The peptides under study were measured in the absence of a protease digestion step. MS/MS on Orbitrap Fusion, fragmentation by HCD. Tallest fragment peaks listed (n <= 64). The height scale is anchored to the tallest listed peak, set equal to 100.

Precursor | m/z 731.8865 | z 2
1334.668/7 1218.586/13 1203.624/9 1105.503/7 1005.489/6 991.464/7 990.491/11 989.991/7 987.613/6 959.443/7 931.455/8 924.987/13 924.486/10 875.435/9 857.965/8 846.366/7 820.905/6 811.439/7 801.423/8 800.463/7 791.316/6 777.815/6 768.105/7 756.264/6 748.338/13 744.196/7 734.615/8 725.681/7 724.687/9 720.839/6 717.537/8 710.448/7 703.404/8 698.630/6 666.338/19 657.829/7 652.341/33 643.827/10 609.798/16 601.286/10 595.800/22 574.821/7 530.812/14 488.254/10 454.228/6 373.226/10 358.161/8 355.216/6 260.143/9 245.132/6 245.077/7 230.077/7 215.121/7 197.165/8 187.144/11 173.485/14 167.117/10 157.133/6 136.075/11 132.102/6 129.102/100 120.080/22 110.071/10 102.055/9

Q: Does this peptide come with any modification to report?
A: No.

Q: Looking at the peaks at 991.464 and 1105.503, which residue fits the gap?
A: A residue mass of 114.043, that of asparagine (N), matches the observed gap of 114.039.

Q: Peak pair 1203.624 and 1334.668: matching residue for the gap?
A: For a gap of 131.044, the match is methionine (M), with residue mass 131.040.

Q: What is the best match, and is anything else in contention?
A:
1) KMLDEMKDNLLL (99%)

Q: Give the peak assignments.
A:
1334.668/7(y11) 1218.586/13(b10) 1203.624/9(y10) 1105.503/7(b9) 1005.489/6(?) 991.464/7(b8) 990.491/11(?) 989.991/7(?) 987.613/6(?) 959.443/7(?) 931.455/8(?) 924.987/13(?) 924.486/10(?) 875.435/9(?) 857.965/8(?) 846.366/7(?) 820.905/6(?) 811.439/7(?) 801.423/8(?) 800.463/7(?) 791.316/6(?) 777.815/6(?) 768.105/7(?) 756.264/6(?) 748.338/13(b6) 744.196/7(?) 734.615/8(?) 725.681/7(?) 724.687/9(?) 720.839/6(?) 717.537/8(?) 710.448/7(?) 703.404/8(?) 698.630/6(?) 666.338/19(b11^2) 657.829/7(b11-17^2) 652.341/33(?) 643.827/10(?) 609.798/16(b10^2) 601.286/10(b10-17^2) 595.800/22(?) 574.821/7(?) 530.812/14(?) 488.254/10(b4) 454.228/6(?) 373.226/10(b3) 358.161/8(LDE internal) 355.216/6(b3-18) 260.143/9(b2) 245.132/6(?) 245.077/7(?) 230.077/7(?) 215.121/7(?) 197.165/8(?) 187.144/11(?) 173.485/14(?) 167.117/10(?) 157.133/6(?) 136.075/11(?) 132.102/6(y1) 129.102/100(?) 120.080/22(?) 110.071/10(?) 102.055/9(imm. E)